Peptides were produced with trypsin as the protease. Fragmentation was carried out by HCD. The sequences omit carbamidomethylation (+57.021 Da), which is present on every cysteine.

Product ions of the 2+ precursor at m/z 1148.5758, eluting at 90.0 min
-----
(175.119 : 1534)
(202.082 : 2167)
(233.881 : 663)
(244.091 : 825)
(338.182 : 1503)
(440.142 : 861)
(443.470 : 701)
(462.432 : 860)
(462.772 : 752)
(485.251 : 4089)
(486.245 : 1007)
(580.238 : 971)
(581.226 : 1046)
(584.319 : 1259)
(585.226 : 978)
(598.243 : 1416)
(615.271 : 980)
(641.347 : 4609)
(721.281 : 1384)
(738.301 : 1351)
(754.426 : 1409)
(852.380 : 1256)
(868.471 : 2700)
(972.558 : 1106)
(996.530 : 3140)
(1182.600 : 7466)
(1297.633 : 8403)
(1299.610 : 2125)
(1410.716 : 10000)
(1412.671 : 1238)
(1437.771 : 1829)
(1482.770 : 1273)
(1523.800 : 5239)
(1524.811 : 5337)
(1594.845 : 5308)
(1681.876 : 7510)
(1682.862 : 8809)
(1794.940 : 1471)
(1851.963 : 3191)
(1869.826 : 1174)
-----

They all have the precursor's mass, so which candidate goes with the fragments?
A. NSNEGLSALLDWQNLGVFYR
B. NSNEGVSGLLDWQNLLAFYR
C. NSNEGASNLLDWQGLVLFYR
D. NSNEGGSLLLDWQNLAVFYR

Candidate A. The counts of b and y ions that match are 18 for A, 6 for B, 6 for C and 7 for D.

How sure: confident, 99%
Identified fragments: 175.119: y1, 338.182: y2, 485.251: y3, 584.319: y4, 641.347: y5, 754.426: y6, 868.471: y7, 996.530: y8, 1182.600: y9, 1297.633: y10, 1410.716: y11, 1523.800: y12, 1594.845: y13, 1681.876: y14, 1794.940: y15, 1851.963: y16, 202.082: b2, 615.271: b6, 598.243: b6-NH3, 244.091: int. NE, 1524.811: y12 M+1